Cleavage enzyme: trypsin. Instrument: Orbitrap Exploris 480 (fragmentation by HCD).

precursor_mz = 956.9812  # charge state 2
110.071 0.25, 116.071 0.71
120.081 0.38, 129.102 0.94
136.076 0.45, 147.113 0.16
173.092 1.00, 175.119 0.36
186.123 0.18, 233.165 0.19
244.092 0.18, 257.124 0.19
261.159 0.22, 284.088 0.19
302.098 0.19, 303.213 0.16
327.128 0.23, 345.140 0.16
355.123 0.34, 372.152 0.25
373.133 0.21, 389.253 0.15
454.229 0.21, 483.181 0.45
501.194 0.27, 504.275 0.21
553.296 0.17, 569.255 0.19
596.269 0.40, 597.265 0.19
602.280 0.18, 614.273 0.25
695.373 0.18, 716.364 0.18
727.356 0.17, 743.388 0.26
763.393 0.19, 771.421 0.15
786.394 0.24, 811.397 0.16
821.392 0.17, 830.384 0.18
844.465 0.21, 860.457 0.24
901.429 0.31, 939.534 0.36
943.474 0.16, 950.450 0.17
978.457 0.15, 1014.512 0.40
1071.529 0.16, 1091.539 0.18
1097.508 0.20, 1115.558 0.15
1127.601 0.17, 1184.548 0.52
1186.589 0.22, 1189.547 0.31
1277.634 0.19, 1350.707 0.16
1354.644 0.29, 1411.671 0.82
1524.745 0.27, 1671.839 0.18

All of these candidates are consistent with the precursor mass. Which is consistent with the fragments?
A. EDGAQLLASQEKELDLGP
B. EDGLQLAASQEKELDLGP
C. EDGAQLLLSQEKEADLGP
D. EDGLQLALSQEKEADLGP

Final answer: A, EDGAQLLASQEKELDLGP.

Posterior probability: 99%
Matched peaks:
| m/z | ion |
|---|---|
| 116.071 | y1 |
| 173.092 | y2 |
| 244.092 | internal DGA |
| 257.124 | internal GAQ |
| 284.088 | b3-H2O |
| 302.098 | b3 |
| 345.140 | a4 |
| 355.123 | b4-H2O |
| 372.152 | internal DGAQ |
| 373.133 | b4 |
| 483.181 | b5-H2O |
| 501.194 | b5 |
| 596.269 | b6-H2O |
| 614.273 | b6 |
| 727.356 | b7 |
| 771.421 | y7 |
| 1115.558 | y10 |
| 1186.589 | y11 |